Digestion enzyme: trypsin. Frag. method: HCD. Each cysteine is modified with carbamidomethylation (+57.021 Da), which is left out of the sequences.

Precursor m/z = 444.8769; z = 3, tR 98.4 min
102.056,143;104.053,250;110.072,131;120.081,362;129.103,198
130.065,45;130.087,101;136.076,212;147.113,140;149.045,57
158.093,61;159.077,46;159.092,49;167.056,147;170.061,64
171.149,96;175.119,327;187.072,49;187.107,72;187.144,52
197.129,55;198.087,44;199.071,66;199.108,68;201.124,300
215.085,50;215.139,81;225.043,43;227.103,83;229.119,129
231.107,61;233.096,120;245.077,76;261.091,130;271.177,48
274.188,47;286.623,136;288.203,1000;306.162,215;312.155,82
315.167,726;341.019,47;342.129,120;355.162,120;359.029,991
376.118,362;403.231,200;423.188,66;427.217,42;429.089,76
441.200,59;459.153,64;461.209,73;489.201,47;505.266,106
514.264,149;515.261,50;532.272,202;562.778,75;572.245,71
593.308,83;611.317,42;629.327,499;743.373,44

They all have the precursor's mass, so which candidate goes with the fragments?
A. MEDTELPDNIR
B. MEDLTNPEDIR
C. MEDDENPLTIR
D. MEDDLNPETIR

B
b and y ions matched in the spectrum: 4 for A, 10 for B, 4 for C and 4 for D.

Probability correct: 99%
Assigned peaks:
102.056,immonium E
104.053,immonium M
158.093,y1-NH3
175.119,y1
187.144,int LT-CO
197.129,int LT-H2O
199.108,int PE-CO
201.124,int DL-CO
215.139,int LT
227.103,int PE
229.119,int DL
233.096,a2
245.077,int ED
261.091,b2
271.177,y2-NH3
288.203,y2
306.162,y5-H2O 2+
315.167,y5 2+
342.129,int PED
376.118,b3
403.231,y3
461.209,a4
489.201,b4
514.264,y4-H2O
532.272,y4
572.245,b5-H2O
611.317,y5-H2O
629.327,y5
743.373,y6